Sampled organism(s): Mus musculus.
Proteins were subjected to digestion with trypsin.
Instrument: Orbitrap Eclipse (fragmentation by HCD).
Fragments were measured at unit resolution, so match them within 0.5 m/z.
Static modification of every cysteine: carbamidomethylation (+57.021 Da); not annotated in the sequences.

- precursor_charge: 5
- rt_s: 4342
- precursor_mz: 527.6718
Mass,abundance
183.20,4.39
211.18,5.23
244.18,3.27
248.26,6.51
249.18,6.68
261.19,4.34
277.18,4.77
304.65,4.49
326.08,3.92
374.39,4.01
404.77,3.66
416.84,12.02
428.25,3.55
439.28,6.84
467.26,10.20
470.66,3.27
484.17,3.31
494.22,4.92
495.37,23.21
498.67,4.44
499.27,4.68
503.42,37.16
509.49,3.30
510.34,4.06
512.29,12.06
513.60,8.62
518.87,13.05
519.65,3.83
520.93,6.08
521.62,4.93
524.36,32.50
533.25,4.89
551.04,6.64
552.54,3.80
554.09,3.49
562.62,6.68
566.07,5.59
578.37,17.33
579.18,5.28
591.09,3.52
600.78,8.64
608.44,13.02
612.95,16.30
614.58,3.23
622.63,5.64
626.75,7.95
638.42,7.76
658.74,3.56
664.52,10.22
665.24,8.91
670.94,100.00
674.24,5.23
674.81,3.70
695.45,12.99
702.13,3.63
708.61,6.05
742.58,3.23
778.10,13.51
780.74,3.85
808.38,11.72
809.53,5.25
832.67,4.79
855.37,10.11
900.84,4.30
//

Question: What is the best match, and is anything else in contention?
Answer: WSTHIPLDEERDPLLHSFSNLK
Confidence in the match: 0.99

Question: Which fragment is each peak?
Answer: y17³⁺ = 670.94, parent-H2O⁵⁺ = 524.36, y10²⁺ = 578.37, y5 = 608.44, y6 = 695.45, b4 = 512.29, y7²⁺ = 416.84, y15³⁺ = 600.78, y3 = 374.39

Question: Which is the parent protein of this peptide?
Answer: Golgi-specific brefeldin A-resistance guanine nucleotide exchange factor 1 (Gbf1, Q6DFZ1), residues 26 to 47.